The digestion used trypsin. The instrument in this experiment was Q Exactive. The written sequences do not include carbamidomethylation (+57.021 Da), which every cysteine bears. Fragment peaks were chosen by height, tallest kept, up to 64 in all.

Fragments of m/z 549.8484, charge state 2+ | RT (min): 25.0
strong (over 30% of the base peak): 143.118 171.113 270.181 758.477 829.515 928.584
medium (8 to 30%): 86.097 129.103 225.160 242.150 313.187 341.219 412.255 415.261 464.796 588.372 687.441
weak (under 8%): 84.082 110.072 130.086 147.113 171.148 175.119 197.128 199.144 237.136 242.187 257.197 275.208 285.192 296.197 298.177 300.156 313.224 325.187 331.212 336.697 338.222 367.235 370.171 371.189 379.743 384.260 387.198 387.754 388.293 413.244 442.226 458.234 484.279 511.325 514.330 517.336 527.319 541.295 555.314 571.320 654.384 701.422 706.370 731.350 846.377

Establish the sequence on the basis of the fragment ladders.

A precursor at m/z 549.8484 with charge 2+ means a neutral mass of 1097.682 Da.

Stepping through the y ions from the C-terminus, beginning from water plus a proton (19.018):
y1 147.113: +128.095 = K
y2 275.208: +128.095 = K
y3 388.293: +113.085 = L/I
y4 517.336: +129.043 = E
y5 588.372: +71.036 = A
y6 687.441: +99.069 = V
y7 758.477: +71.036 = A
y8 829.515: +71.038 = A
y9 928.584: +99.069 = V
Gap between the last y ion and the whole peptide (MH+): 170.11 = possibly A + V, or G + L/I

b ions in order from the N-terminus, measured from a proton (1.007):
b2 171.113: +170.106 = possibly A + V, or G + L/I
b3 270.181: +99.068 = V
b4 341.219: +71.038 = A
b5 412.255: +71.036 = A
b6 511.325: +99.070 = V

Together the steps give <gap 170.106>VAAVAELKK, with each open stretch written as its mass. Mass does not tell L from I, so L stands for either.

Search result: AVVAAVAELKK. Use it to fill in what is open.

170.106 = AV (calculated 170.106)
Peptide mass: 1097.681 Da (calculated).

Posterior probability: 99%
Fragment annotation: 171.113 [b2]; 143.118 [a2]; 829.515 [y8]; 758.477 [y7]; 928.584 [y9]; 270.181 [b3]; 464.796 [y9(2+)]; 687.441 [y6]; 588.372 [y5]; 341.219 [b4]; 129.103 [y1-18]; 242.150 [VAA internal]; 86.097 [imm L/I]; 313.187 [AAVA internal]; 415.261 [y8(2+)]; 412.255 [b5]; 275.208 [y2]; 147.113 [y1]; 388.293 [y3]; 379.743 [y7(2+)]; 517.336 [y4]; 313.224 [a4]; 84.082 [imm K-17]; 242.187 [a3]; 371.189 [AVAE internal]; 171.148 [VV-28 internal]; 130.086 [y1-17]; 199.144 [VV internal]; 300.156 [VAE internal]; 514.330 [y10(2+)]; 413.244 [VAEL internal]; 384.260 [a5]; 511.325 [b6]; 257.197 [y2-18]